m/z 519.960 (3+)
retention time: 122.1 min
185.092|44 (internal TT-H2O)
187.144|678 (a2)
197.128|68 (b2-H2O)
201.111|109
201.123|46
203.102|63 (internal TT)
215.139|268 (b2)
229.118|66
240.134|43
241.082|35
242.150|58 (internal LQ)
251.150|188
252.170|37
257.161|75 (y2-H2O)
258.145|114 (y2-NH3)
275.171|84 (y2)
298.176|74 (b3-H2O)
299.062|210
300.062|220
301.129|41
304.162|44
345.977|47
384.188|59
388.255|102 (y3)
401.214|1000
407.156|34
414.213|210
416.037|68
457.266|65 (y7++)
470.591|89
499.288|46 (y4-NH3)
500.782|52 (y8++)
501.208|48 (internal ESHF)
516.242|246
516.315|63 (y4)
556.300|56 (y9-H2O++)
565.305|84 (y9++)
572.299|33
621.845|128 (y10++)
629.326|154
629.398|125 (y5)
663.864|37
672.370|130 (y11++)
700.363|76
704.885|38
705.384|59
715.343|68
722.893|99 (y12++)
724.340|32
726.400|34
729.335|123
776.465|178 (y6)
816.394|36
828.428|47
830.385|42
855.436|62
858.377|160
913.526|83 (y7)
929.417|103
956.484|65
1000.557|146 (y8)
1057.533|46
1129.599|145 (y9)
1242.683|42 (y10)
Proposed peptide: LTTIESHFLQLQK [0.99]
Mods: none
Elemental formula: C71H116N18O21
Monoisotopic mass: 1556.8562 Da
Intensity explained: 44%
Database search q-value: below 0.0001
Protein's organism: Chlorobaculum tepidum
Neutral mass: 1556.858 Da

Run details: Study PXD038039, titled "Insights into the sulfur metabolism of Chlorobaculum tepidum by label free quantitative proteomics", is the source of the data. The sample material stems from Chlorobaculum tepidum TLS. Recorded for this sample: material: whole cell lysate; time: 40 hours post incubation. The protease used was trypsin. Note that fragmentation was by HCD.